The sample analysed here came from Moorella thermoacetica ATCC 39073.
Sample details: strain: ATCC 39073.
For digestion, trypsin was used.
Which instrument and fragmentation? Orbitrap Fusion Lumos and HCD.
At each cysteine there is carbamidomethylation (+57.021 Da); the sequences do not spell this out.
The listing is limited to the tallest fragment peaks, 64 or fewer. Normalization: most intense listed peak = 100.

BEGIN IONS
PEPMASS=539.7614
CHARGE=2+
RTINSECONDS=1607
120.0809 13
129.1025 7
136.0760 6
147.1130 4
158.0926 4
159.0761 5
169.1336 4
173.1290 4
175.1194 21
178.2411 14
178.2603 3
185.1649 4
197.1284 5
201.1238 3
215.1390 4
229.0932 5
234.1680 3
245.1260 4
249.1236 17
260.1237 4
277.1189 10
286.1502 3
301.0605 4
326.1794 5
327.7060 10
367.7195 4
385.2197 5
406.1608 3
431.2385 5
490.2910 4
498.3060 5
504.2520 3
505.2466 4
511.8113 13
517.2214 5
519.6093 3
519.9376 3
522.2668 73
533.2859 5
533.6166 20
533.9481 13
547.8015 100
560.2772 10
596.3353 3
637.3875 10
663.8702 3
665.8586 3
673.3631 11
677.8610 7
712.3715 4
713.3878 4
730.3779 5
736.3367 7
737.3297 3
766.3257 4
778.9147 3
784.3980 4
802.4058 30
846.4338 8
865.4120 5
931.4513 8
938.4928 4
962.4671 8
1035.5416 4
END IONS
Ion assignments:
y1 175.1194
y3 431.2385
y4 560.2772
y5 673.3631
y6 802.4058
y7 931.4513
b2 277.1189
b3 406.1608
y1-NH3 158.0926
y2-NH3 286.1502
y6-H2O 784.3980
a2 249.1236
Imm-F 120.0809
Candidate: FEELEQQR
ID confidence: 0.99
Modifications: none
Elemental formula: C46H71N13O17
Theoretical neutral mass: 1077.5091 Da
Error: -0.8 ppm
Bonds covered: 6 of 7
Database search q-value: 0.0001
Order taken from the database: none
Probable second peptide in the scan: REVIRPVEDPYSR, 3+, precursor 539.29. Ions: b3 385.2197, b4 498.3060, y4 522.2668, y7 865.4120